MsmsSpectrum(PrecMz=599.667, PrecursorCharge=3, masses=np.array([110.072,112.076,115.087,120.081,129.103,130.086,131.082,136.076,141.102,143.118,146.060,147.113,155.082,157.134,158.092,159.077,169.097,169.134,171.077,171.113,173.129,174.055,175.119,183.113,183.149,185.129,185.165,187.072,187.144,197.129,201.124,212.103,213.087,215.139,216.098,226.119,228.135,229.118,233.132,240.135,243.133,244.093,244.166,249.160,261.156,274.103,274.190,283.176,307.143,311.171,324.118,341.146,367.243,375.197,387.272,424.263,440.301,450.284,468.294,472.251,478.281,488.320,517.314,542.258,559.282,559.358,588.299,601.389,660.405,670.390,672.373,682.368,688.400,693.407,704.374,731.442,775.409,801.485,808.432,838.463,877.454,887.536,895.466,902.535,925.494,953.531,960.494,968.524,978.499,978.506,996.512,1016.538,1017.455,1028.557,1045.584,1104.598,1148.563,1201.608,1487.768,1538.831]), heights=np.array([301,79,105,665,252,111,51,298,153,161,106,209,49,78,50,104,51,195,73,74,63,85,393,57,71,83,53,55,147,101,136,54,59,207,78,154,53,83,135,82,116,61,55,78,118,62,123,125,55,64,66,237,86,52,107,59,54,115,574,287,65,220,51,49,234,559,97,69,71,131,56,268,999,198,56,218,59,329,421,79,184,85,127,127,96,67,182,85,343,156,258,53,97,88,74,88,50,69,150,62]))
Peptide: RPLTPQDSTIEATLVR (prob. 0.99)
Monoisotopic mass: 1795.9792 Da
Explained intensity: 41%
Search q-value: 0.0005
Measured neutral mass: 1795.979 Da
Fragment matches: y1-NH3 at 158.092, y1 at 175.119, y2 at 274.190, b5²⁺ at 283.176, internal PQD at 341.146, b3 at 367.243, y3 at 387.272, a4 at 440.301, b4-H2O at 450.284, b4 at 468.294, y4 at 488.320, y5 at 559.358, y6-H2O at 670.390, y6 at 688.400, b6 at 693.407, y7 at 801.485, b7 at 808.432, b8-H2O at 877.454, b8 at 895.466, y8 at 902.535, a9 at 968.524, b9-H2O at 978.499, b9 at 996.512, y10 at 1104.598

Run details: Organisms in this study: Spodoptera frugiperda and Trichoplusia ni. The proteins were cleaved with trypsin. Fragment peaks have been charge-reduced to 1+ wherever their charge could be determined.